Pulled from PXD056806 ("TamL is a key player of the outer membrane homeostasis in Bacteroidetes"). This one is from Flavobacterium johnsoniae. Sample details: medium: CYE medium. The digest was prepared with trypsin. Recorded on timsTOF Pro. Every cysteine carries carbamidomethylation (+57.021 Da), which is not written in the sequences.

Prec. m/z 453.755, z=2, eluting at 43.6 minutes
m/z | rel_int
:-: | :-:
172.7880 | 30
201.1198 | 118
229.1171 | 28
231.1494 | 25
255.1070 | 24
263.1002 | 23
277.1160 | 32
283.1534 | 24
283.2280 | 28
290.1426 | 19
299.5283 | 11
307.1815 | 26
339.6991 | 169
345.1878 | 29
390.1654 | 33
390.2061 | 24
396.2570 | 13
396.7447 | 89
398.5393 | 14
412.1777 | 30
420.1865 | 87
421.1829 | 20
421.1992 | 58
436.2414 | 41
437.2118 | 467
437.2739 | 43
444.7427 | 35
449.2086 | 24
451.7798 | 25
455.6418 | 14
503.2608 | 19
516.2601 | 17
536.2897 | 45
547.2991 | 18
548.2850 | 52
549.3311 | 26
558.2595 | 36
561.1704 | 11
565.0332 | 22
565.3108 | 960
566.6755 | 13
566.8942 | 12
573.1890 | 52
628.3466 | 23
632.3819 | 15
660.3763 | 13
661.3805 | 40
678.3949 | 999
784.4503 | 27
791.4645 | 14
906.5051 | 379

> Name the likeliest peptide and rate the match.
  DLLKFDR | 0.99

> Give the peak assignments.
678.3949 → y5
565.3108 → y4
437.2118 → y3
906.5051 → prec
339.6991 → y5++
201.1198 → a2
420.1865 → y3-NH3
548.2850 → y4-NH3
444.7427 → prec-H2O++
229.1171 → b2
283.1534 → y4++
263.1002 → internal FD
290.1426 → y2
547.2991 → y4-H2O
791.4645 → y6
660.3763 → y5-H2O

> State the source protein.
Penicillin-binding protein (BKM63_23220, A0A1J7BM81), residues 293 to 299 (other genes whose proteins hold it: 1).

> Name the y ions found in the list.
y2, y3, y4, y5 and y6.

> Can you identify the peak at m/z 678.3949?
For m/z 678.3949, the assignment is y5: the last 5 residues (LKFDR), charge 1+.

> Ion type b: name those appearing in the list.
b2.